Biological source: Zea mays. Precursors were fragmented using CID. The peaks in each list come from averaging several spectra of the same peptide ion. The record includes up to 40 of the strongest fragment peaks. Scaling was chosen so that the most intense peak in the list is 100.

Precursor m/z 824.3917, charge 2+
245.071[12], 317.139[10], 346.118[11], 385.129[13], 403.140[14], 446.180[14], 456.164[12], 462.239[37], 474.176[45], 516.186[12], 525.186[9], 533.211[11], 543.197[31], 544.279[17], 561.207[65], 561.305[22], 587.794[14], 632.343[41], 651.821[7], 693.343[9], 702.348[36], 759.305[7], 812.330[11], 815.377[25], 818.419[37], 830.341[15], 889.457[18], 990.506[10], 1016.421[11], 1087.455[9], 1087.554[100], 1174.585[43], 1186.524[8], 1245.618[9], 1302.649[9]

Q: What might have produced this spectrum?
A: {"DETGASPTAWAVWTR": "99%"}

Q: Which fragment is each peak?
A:
245.071	b2+
317.139	internal TGAS
346.118	b3+
385.129	b4-H2O+
403.140	b4+
446.180	a5+
456.164	b5-H2O+
462.239	y3+
474.176	b5+
533.211	a6+
543.197	b6-H2O+
544.279	y9++
561.207	b6+
561.305	y4+
587.794	y10++
632.343	y5+
651.821	y12++
693.343	y13-H2O++
702.348	y13++
759.305	b8+
812.330	b9-H2O+
815.377	prec-H2O++
818.419	y6+
830.341	b9+
889.457	y7+
990.506	y8+
1016.421	b10+
1087.455	b11+
1087.554	y9+
1174.585	y10+
1186.524	b12+
1245.618	y11+
1302.649	y12+

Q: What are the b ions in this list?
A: b2, b3, b4, b5, b6, b8, b9, b10, b11 and b12.

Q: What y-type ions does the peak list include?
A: y3, y4, y5, y6, y7, y8, y9, y10, y11, y12 and y13.